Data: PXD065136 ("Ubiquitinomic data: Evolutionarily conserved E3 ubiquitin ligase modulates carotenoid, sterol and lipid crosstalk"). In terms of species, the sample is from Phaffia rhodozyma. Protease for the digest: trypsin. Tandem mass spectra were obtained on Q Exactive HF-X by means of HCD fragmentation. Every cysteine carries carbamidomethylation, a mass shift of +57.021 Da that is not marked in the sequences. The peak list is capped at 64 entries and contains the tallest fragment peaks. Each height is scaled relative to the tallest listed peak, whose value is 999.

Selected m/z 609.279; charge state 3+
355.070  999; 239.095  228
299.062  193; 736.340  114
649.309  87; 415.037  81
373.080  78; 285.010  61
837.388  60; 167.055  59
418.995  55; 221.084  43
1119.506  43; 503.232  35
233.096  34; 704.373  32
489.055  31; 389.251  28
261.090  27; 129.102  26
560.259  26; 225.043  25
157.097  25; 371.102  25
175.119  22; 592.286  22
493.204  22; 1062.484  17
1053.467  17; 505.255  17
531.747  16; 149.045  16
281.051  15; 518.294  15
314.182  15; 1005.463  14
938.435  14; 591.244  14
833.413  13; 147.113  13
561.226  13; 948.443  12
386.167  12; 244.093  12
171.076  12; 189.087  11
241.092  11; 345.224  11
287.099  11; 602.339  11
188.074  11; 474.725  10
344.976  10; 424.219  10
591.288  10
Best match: MEK(gg)AAQDTTSGSCGIR
Est. probability: 99%
Could also be: none in contention
Mods: a diglycine remnant of ubiquitin on K3
Chemical formula: C70H120N24O29S2
Theoretical neutral mass: 1824.8094 Da
Explained intensity: 16%
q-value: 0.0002
Protein match: Kinase (A0A0F7STR6)
Protein positions: 150-165
Species: Phaffia rhodozyma
Observed mass: 1824.815 Da
Peaks accounted for:
355.070  999 [?]; 239.095  228 [?]
299.062  193 [?]; 736.340  114 [y7]
649.309  87 [y6]; 415.037  81 [?]
373.080  78 [?]; 285.010  61 [?]
837.388  60 [y8]; 167.055  59 [?]
418.995  55 [?]; 221.084  43 [?]
1119.506  43 [?]; 503.232  35 [b3]
233.096  34 [a2]; 704.373  32 [?]
489.055  31 [?]; 389.251  28 [?]
261.090  27 [b2]; 129.102  26 [?]
560.259  26 [?]; 225.043  25 [?]
157.097  25 [?]; 371.102  25 [?]
175.119  22 [y1]; 592.286  22 [y5]
493.204  22 [?]; 1062.484  17 [?]
1053.467  17 [y10]; 505.255  17 [y4]
531.747  16 [?]; 149.045  16 [?]
281.051  15 [?]; 518.294  15 [?]
314.182  15 [?]; 1005.463  14 [?]
938.435  14 [y9]; 591.244  14 [?]
833.413  13 [?]; 147.113  13 [?]
561.226  13 [?]; 948.443  12 [?]
386.167  12 [?]; 244.093  12 [?]
171.076  12 [?]; 189.087  11 [?]
241.092  11 [?]; 345.224  11 [y3]
287.099  11 [?]; 602.339  11 [?]
188.074  11 [?]; 474.725  10 [?]
344.976  10 [?]; 424.219  10 [?]
591.288  10 [?]